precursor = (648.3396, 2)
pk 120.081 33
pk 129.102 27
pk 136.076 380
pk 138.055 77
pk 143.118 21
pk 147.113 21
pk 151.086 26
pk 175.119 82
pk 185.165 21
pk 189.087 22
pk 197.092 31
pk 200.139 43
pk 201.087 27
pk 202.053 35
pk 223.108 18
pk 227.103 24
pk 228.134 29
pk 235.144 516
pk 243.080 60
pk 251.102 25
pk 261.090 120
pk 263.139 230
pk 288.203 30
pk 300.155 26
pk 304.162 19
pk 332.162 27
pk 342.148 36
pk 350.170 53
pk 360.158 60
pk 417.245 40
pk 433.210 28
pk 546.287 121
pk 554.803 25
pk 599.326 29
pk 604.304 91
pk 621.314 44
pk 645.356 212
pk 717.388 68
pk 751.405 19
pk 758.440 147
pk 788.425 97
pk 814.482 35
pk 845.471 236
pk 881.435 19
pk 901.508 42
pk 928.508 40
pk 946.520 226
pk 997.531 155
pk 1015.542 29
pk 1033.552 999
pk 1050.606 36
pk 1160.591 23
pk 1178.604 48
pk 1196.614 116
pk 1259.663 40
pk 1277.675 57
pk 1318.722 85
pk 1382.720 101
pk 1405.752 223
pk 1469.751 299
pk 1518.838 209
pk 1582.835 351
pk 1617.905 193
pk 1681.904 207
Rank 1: SGSYLALGGSDIR, probability 50%
Identified fragments: immonium Y 136.076 | y1+ 175.119 | y2+ 288.203 | y6+ 604.304 | y7+ 717.388 | y8+ 788.425 | y9+ 901.508

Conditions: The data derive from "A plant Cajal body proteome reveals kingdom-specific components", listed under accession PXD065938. The sample was taken from Nicotiana benthamiana. Experimental condition: material: leaf nuclear fractions and isolated Cajal bodies; extract: fluorescence-activated sorted nuclei and particles, crosslink reversed; method: label-free, Orbitrap Exploris 480, top20 HCD; pooled peak list. enzyme=trypsin. The peak lists were processed by MaxQuant, which moves fragments of known charge to their 1+ m/z.